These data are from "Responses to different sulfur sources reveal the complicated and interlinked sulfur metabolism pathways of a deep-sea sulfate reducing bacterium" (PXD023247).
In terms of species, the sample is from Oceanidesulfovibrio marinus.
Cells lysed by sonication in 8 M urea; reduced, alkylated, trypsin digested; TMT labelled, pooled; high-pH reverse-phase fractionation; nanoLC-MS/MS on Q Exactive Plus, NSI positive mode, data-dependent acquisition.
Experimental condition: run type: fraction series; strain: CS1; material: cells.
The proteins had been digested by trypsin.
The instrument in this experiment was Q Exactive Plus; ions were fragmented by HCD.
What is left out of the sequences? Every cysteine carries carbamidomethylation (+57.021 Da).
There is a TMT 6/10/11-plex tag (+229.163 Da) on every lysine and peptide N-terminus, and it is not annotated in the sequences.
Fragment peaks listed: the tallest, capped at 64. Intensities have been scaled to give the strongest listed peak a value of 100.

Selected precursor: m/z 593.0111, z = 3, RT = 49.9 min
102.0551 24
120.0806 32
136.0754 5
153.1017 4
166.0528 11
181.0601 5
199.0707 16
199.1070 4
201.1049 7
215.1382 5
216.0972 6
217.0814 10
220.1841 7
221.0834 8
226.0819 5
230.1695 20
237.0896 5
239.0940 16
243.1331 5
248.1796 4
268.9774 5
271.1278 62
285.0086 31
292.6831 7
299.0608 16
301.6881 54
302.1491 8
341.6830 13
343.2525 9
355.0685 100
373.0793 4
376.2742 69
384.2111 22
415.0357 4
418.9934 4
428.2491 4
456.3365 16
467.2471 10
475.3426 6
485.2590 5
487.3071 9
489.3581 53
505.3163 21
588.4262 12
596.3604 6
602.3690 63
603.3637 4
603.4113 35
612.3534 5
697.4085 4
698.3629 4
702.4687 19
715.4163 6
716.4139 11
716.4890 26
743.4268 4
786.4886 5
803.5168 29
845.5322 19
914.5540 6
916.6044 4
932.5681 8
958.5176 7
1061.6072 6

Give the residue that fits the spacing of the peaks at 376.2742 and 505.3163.
Observed 129.0421, residue mass 129.0426, matched to glutamate (E).

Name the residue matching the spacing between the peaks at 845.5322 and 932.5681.
The spacing of 87.0359 matches serine (S), whose residue mass is 87.0320.

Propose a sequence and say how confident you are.
LLFLESENPEK (high)

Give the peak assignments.
immonium E at 102.0551, immonium F at 120.0806, cleaved tag at 230.1695, y3-H2O(2+) at 292.6831, y3(2+) at 301.6881, b1 at 343.2525, y1 at 376.2742, b2 at 456.3365, y2-H2O at 487.3071, y2 at 505.3163, y3 at 602.3690, b3 at 603.4113, y4 at 716.4139, b4 at 716.4890, b5 at 845.5322, b6-H2O at 914.5540, b6 at 932.5681, b7 at 1061.6072

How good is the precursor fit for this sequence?
theoretical_mz=593.0098; error=+2.2 ppm.

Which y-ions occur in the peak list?
y1, y2, y3 and y4.